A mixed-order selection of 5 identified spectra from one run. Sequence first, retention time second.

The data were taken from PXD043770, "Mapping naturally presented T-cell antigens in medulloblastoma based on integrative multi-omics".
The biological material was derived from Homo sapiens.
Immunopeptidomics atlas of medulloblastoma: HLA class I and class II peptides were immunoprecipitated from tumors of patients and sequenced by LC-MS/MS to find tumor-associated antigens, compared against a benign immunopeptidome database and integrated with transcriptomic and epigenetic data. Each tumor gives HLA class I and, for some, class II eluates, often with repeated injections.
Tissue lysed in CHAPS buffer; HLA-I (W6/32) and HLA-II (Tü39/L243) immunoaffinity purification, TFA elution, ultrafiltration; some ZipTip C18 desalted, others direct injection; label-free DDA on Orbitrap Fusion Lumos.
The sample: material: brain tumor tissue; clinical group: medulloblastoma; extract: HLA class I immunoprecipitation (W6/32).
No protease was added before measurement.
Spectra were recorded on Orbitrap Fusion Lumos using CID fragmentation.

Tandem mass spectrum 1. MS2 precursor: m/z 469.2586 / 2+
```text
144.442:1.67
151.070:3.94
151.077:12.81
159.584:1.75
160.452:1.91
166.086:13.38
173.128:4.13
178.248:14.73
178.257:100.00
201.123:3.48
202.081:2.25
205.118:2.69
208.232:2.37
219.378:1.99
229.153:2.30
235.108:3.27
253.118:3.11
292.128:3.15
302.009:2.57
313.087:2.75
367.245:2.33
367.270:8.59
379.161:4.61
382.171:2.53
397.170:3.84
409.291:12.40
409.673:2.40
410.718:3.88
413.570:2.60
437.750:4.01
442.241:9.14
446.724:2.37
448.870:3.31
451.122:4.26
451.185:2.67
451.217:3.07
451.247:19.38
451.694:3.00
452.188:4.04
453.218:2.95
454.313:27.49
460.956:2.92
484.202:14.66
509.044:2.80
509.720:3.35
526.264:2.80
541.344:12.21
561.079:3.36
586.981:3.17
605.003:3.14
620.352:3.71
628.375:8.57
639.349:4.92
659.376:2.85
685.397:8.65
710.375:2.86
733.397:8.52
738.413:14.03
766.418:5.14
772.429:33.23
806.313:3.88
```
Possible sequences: {"ARLLSSGSF": 0.99}
What each peak is: {"y1 +F": 166.086, "y2 +S": 253.118, "y4 +SG": 397.170, "y5 +S": 484.202, "y7 +LL": 710.375, "b4": 454.313, "b5 +S": 541.344, "b6 +S": 628.375, "b7 +G": 685.397, "b8 +S": 772.429, "y2-H2O": 235.108, "y3-H2O": 292.128, "y4-H2O": 379.161}
tR = 41.8 min

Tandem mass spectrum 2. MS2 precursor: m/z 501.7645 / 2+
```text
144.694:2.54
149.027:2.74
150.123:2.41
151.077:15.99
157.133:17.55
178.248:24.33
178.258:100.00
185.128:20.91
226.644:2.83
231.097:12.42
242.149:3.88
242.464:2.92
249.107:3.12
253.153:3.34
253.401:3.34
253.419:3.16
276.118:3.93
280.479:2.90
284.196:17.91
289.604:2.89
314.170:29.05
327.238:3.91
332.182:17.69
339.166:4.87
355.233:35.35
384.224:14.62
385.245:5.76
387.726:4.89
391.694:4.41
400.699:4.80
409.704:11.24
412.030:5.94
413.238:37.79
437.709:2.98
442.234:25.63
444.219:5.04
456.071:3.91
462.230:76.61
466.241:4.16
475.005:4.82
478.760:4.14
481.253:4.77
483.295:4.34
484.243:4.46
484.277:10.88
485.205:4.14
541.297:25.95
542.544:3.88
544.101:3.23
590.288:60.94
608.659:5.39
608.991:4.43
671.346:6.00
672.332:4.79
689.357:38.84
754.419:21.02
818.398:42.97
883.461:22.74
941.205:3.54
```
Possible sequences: {"ALEVQGRET": 0.99}
What each peak is: {"y2 +ET": 249.107, "y4 +GR": 462.230, "y5 +Q": 590.288, "y6 +V": 689.357, "y7 +E": 818.398, "y7^2": 409.704, "y8^2 +L": 466.241, "b2 +AL": 185.128, "b3 +E": 314.170, "b4 +V": 413.238, "b5 +Q": 541.297, "b7 +GR": 754.419, "b8 +E": 883.461, "b8^2": 442.234, "y2-H2O": 231.097, "y4-H2O": 444.219, "y6-H2O": 671.346, "y6-NH3": 672.332, "y7-H2O^2": 400.699, "a2": 157.133, "a4": 385.245}
tR = 23.9 min

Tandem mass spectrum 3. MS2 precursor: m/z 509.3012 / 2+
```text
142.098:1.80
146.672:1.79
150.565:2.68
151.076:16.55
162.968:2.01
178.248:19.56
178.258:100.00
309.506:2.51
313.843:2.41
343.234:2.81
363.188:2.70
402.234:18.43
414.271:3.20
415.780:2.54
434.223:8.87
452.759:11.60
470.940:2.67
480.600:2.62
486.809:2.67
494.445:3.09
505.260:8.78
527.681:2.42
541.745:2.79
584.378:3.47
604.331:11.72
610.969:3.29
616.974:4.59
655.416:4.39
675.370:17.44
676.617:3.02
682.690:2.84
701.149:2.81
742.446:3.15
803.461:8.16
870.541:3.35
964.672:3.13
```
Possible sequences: {"ITKAVAASKE": 0.99}
What each peak is: {"y3 +SKE": 363.188, "y4 +A": 434.223, "y5 +A": 505.260, "y6 +V": 604.331, "y7 +A": 675.370, "y8 +K": 803.461, "y8^2": 402.234, "y9^2 +T": 452.759, "b3 +ITK": 343.234, "b4 +A": 414.271, "b6 +VA": 584.378, "b7 +A": 655.416, "b8 +S": 742.446, "b9 +K": 870.541}
tR = 13.9 min

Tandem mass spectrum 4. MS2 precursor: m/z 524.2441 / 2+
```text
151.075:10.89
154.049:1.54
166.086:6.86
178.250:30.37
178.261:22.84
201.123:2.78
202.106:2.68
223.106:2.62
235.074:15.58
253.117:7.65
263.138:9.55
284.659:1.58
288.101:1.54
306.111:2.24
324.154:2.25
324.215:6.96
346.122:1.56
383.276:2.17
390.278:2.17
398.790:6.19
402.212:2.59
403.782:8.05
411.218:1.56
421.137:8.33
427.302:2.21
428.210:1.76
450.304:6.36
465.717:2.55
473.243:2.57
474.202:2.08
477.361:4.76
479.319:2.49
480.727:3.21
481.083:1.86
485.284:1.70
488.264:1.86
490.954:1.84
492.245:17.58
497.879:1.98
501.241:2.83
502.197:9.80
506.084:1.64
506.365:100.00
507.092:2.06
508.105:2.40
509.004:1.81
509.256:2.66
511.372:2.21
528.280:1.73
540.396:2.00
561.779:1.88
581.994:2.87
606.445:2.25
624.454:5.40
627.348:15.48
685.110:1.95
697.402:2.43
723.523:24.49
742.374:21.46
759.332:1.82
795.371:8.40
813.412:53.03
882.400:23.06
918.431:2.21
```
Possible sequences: {"SM[+15.9949]ADVKFSF": 0.99}
What each peak is: {"y1 +F": 166.086, "y2 +S": 253.117, "y4 +KF": 528.280, "y5 +V": 627.348, "y6 +D": 742.374, "y7 +A": 813.412, "y8^2 +M[+15.9949]": 480.727, "b2 +SM[+15.9949]": 235.074, "b3 +A": 306.111, "b4 +D": 421.137, "b7 +VKF": 795.371, "b8 +S": 882.400, "b3-H2O": 288.101, "b5-H2O": 502.197, "prec-CH4SO^2": 492.245}
Looks chimeric with: RILKIVTGF, 2+, precursor 523.84. Ions: y2 223.106, y3 324.154, b3 383.276, b4 511.372, b5 624.454, b6 723.523
tR = 51.2 min

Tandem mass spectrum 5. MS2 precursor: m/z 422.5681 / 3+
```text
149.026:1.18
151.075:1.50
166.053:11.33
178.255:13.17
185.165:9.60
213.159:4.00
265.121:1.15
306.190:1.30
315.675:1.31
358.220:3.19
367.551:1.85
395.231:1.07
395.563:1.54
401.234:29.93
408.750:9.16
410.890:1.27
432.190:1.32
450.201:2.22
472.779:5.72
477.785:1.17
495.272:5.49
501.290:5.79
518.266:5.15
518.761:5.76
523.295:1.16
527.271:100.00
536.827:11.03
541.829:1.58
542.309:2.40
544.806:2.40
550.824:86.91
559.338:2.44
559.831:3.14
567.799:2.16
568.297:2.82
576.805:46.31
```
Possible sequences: {"IVGRPRHQGVM[+15.9949]": 0.99}
What each peak is: {"y1 +M[+15.9949]": 166.053, "y2 +V": 265.121, "y4 +QG": 450.201, "y9^2": 527.271, "y10^2 +V": 576.805, "b2 +IV": 213.159, "b7^2": 408.750, "b8^2 +Q": 472.779, "b9^2 +G": 501.290, "b10^2 +V": 550.824, "y4-H2O": 432.190, "y9-CH4SO^2": 495.272, "y9-NH3^2": 518.761, "y10-CH4SO^2": 544.806, "y10-NH3^2": 568.297, "b10-NH3^2": 542.309, "a2": 185.165, "prec-CH4SO^3": 401.234}
tR = 15.0 min